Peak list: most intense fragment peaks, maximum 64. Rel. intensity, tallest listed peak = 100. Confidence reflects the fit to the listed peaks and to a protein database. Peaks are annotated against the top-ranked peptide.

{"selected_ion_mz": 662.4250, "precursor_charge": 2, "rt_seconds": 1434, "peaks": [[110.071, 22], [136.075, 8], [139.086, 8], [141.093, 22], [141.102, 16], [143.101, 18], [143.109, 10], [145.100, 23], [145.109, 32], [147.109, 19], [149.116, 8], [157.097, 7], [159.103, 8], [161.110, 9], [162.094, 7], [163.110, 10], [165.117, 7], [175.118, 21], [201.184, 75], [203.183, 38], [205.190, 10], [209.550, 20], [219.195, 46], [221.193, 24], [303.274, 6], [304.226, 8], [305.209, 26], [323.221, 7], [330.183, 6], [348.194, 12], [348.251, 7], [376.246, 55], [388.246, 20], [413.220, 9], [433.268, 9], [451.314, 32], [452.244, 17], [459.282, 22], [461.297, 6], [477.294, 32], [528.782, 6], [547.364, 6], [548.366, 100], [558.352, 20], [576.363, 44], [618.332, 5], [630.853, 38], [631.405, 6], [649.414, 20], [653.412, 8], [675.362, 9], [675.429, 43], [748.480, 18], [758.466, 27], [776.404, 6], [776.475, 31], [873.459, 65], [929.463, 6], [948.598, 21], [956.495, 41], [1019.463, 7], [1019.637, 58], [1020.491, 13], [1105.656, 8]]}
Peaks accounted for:
mz,ion
305.209,cleaved tag
348.251,a1
376.246,b1
451.314,y1
459.282,b2-H2O
477.294,b2
548.366,y2
558.352,b3-H2O
576.363,b3
631.405,y3-H2O
649.414,y3
653.412,prec-H2O^2+
675.429,b4
748.480,y4
758.466,b5-H2O
776.475,b5
948.598,y6
Best candidate: (+304.21)-ATVVTPK(+304.21), near certain
Precursor mass error: -2.2 ppm
Intensity explained: 38%
Bond coverage: 6 of 6
Peptide ends: one end was not made by the enzyme

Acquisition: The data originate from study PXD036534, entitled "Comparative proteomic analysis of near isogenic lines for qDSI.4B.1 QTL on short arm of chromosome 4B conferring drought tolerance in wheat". Species sampled: Triticum aestivum. Conditions of this sample: strain: near-isogenic line pair qDSI.4B.1-8; material: flag leaf; time: 7 days after anthesis; fraction: 8. Protein cleavage by trypsin. Instrument used: Q Exactive HF.